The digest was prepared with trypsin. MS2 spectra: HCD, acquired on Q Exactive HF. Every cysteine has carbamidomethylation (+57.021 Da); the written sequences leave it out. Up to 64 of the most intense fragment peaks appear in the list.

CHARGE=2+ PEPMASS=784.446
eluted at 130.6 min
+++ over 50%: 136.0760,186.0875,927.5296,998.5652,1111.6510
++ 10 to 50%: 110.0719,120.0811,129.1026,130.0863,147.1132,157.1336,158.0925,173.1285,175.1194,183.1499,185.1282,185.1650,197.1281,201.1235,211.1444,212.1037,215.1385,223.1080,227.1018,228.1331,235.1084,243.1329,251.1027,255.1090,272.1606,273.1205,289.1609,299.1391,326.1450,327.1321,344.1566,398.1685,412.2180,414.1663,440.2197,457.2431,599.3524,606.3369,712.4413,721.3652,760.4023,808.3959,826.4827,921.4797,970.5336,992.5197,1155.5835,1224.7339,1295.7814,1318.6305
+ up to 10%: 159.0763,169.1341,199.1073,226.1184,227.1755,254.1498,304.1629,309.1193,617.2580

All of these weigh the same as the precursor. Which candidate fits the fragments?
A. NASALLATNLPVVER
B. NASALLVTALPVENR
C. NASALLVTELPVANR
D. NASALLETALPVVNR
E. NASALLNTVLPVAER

A
b and y ions that find a matching peak: 14 for A, 10 for B, 10 for C, 10 for D and 10 for E.

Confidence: very high
Assigned peaks:
m/z 157.1336: AL-CO internal
m/z 158.0925: a2+
m/z 159.0763: AS internal
m/z 169.1341: PV-CO internal
m/z 175.1194: y1+
m/z 183.1499: LP-CO internal
m/z 185.1282: AL internal
m/z 186.0875: b2+
m/z 197.1281: PV internal
m/z 211.1444: LP internal
m/z 227.1755: LL internal
m/z 228.1331: NL internal
m/z 254.1498: SAL-H2O internal
m/z 255.1090: b3-H2O+
m/z 272.1606: SAL internal
m/z 273.1205: b3+
m/z 304.1629: y2+
m/z 326.1450: b4-H2O+
m/z 327.1321: b4-NH3+
m/z 344.1566: b4+
m/z 440.2197: b5-NH3+
m/z 457.2431: b5+
m/z 599.3524: y5+
m/z 712.4413: y6+
m/z 826.4827: y7+
m/z 927.5296: y8+
m/z 998.5652: y9+
m/z 1111.6510: y10+
m/z 1224.7339: y11+
m/z 1295.7814: y12+